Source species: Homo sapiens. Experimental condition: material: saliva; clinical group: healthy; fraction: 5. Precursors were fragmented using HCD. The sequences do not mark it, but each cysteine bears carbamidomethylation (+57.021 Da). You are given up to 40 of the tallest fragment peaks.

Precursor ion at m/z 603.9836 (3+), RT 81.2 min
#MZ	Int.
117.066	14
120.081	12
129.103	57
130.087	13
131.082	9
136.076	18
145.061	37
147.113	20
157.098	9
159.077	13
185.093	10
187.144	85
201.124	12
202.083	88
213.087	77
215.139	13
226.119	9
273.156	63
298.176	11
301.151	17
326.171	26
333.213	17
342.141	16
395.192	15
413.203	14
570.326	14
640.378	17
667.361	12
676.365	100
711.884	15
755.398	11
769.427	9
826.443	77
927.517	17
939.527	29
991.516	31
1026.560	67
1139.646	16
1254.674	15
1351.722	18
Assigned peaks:
a2: 117.066
y1-H2O: 129.103
y1-NH3: 130.087
internal-SA-CO: 131.082
b2: 145.061
y1: 147.113
internal-GV: 157.098
internal-SA: 159.077
internal-PD-CO: 185.093
internal-IS: 201.124
b3: 202.083
internal-PD: 213.087
y4-NH3^2: 215.139
a4: 273.156
b4: 301.151
internal-PDI: 326.171
y3: 333.213
internal-PDIS: 413.203
y11^2: 570.326
y6: 640.378
y13-H2O^2: 667.361
y13^2: 676.365
y14^2: 711.884
y15^2: 755.398
y7: 769.427
y8: 826.443
y9: 939.527
y10: 1026.560
y11: 1139.646
y12: 1254.674
y13: 1351.722
Rank 1: SGGVSAPDISLGEGHLSVK
Confidence in the match: firm
Formula: C77H128N22O28; Mass error: +1.2 ppm; Bonds covered: 14 of 18; Source protein: Neuroblast differentiation-associated protein AHNAK (AHNAK, Q09666); Observed mass: 1808.929 Da; Residues whose order the peaks leave open: S1-G2, G14-L16, S17-V18